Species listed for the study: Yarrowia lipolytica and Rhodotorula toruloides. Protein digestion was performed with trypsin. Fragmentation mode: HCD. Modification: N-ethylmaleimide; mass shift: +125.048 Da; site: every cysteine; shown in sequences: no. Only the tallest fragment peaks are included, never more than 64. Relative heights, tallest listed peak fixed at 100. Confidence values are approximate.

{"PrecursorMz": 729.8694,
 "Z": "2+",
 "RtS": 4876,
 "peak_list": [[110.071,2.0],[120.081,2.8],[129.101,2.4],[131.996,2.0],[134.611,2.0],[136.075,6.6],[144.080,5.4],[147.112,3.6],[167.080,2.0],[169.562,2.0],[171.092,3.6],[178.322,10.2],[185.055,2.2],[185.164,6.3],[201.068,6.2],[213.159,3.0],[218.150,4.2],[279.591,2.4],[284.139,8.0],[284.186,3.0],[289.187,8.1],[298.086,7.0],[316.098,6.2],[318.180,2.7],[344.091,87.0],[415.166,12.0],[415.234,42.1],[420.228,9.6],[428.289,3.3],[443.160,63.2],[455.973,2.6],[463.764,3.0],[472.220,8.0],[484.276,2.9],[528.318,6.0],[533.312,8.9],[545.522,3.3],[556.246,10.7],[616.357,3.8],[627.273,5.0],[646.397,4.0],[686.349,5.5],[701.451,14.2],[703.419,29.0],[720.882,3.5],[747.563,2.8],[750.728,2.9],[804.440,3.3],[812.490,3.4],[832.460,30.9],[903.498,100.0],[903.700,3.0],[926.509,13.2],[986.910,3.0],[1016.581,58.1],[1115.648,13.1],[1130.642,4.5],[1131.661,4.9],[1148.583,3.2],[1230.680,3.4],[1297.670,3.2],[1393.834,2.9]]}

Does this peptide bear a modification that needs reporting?
No modifications to list.

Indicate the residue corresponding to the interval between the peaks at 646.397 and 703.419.
Observed difference: 57.022. Matching residue: glycine (G). Residue mass: 57.021.

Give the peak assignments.
129.101 -> y1-H2O | 147.112 -> y1 | 185.164 -> internal VI-CO | 201.068 -> a1 | 213.159 -> internal VI | 218.150 -> y2 | 289.187 -> y3 | 316.098 -> a2 | 344.091 -> b2 | 415.166 -> a3 | 415.234 -> internal GIIM | 420.228 -> y4 | 443.160 -> b3 | 533.312 -> y5 | 556.246 -> b4 | 646.397 -> y6 | 703.419 -> y7 | 832.460 -> y8 | 903.498 -> y9 | 1016.581 -> y10 | 1115.648 -> y11 | 1230.680 -> y12

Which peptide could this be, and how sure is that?
CDVIAEGIIMAAK
Estimated confidence: confident, 99%